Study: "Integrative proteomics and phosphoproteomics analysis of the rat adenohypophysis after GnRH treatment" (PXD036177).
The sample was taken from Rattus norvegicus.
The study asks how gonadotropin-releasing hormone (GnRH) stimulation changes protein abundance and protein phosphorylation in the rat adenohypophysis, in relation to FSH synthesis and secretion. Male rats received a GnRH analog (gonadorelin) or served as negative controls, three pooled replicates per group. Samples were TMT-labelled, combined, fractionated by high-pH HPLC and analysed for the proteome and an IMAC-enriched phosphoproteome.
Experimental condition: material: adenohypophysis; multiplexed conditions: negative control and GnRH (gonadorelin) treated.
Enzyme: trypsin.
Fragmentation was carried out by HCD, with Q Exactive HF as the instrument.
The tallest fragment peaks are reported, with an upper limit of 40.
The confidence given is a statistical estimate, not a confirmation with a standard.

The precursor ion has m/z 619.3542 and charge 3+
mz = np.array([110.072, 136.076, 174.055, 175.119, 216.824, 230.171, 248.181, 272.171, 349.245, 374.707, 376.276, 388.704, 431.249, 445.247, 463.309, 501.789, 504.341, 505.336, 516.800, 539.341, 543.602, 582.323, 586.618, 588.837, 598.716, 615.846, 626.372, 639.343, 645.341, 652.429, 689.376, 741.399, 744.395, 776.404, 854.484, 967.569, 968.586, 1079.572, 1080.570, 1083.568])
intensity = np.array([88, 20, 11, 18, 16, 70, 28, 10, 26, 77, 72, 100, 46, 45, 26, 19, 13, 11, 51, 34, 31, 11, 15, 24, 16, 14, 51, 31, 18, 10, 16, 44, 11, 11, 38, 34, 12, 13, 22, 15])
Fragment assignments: immonium H at 110.072 | immonium Y at 136.076 | intact tag at 230.171 | y1 at 376.276 | b5^2 at 388.704 | b6^2 at 445.247 | y2 at 463.309 | b7^2 at 501.789 | b3 at 582.323 | b9^2 at 615.846 | y3 at 626.372 | b4 at 639.343 | y4 at 741.399 | b5 at 776.404 | y5 at 854.484 | y6 at 967.569
Possible peptides:
1. (tmt)-TNHGHILLDYSK(tmt) 99%
Modifications: a TMT 6/10/11-plex tag on the N-terminus and a TMT 6/10/11-plex tag on K12 | Chemical formula: C78[13C]8H136N20[15N]2O23 | Calculated monoisotopic mass: 1855.0358 Da | Mass error: +2.7 ppm | Taxon: Rattus norvegicus